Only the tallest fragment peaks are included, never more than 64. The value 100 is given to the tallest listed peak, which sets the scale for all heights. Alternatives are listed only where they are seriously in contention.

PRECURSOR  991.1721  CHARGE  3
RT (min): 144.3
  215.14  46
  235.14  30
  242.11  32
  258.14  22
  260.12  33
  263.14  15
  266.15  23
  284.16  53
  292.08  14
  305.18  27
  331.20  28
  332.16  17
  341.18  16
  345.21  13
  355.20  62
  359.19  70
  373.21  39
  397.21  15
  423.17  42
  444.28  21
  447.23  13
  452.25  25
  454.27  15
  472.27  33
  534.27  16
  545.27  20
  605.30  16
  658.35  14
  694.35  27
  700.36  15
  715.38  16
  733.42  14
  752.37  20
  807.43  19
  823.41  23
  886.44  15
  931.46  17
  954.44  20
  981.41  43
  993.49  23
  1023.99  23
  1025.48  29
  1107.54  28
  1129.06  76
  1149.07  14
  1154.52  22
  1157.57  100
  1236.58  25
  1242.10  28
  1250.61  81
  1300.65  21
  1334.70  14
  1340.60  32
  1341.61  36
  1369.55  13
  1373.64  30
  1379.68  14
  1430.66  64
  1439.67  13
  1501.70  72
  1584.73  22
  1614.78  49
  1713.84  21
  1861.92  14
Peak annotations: 305.18 is y3; 452.25 is y4; 694.35 is y6; 807.43 is y7; 993.49 is y9; 1107.54 is y10; 1236.58 is y11; 1373.64 is y12; 1430.66 is y13; 1501.70 is y14; 1614.78 is y15; 1713.84 is y16; 1023.99 is y19^2; 1129.06 is y21^2; 1157.57 is y22^2; 1250.61 is y23^2; 215.14 is b2; 373.21 is b4; 472.27 is b5; 658.35 is b6; 715.38 is b7; 545.27 is y10-H2O^2; 1149.07 is y22-NH3^2; 1242.10 is y23-NH3^2; 284.16 is b3-H2O; 355.20 is b4-H2O; 454.27 is b5-H2O; 345.21 is a4; 444.28 is a5; 242.11 is int. TSA-H2O; 258.14 is int. SAV; 260.12 is int. TSA; 359.19 is int. TSAV; 397.21 is int. PLGE
Proposed peptide: ITSAVWGPLGEFVIAGHENGEINQFSAK
Confidence in the match: secure, 99%
Other contenders: none in contention
Modifications: none
Molecular formula: C135H203N35O41
Precursor mass error: +2.3 ppm
Observed mass: 2970.494 Da

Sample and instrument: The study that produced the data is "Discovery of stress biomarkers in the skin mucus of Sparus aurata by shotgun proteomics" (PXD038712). Taxon: Sparus aurata. Sample details: material: skin mucus; treatment: repeated net-handling. The enzyme used for digestion was trypsin. Source instrument: Q Exactive.